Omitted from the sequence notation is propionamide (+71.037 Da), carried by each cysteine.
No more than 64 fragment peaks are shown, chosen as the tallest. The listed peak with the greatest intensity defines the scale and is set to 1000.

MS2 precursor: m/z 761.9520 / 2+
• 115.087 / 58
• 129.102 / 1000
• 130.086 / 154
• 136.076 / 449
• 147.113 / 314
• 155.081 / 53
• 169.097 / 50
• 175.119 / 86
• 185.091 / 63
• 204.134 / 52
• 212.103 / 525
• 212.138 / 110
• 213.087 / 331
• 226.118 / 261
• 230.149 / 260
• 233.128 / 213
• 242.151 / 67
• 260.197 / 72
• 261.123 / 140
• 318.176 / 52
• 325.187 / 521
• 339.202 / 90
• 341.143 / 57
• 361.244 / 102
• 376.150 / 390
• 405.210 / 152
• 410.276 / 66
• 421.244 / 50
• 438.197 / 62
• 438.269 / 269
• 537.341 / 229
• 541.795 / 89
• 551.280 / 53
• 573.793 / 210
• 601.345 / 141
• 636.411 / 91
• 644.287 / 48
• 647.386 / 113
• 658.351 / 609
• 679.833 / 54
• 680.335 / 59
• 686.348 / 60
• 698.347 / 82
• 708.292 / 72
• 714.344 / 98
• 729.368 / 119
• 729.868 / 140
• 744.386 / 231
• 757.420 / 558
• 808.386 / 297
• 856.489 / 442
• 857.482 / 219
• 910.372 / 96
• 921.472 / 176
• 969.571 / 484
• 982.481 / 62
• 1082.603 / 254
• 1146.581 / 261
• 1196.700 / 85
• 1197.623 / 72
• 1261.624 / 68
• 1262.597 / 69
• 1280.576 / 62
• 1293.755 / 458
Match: TKPNILVVGPVSGNK
Assignment confidence: 99%
Modified residues: none
Molecular formula: C68H119N19O20
Matched intensity: 47%
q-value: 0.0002
Precursor neutral mass: 1521.889 Da
Fragment ions: {"129.102": "y1-H2O", "658.351": "y7", "757.420": "y8", "325.187": "int(PNI)", "969.571": "y10", "1293.755": "y13", "856.489": "y9", "147.113": "y1", "438.269": "int(PNIL)", "230.149": "b2", "537.341": "int(PNILV)", "130.086": "y1-NH3", "405.210": "y4", "212.138": "b2-H2O", "636.411": "int(PNILVV)", "1196.700": "y12", "318.176": "y3"}

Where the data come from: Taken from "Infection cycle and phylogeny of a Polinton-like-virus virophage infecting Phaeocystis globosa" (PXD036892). Recorded for this sample: method: Q Exactive HF. For digestion, trypsin was used. Ion dissociation was performed by HCD.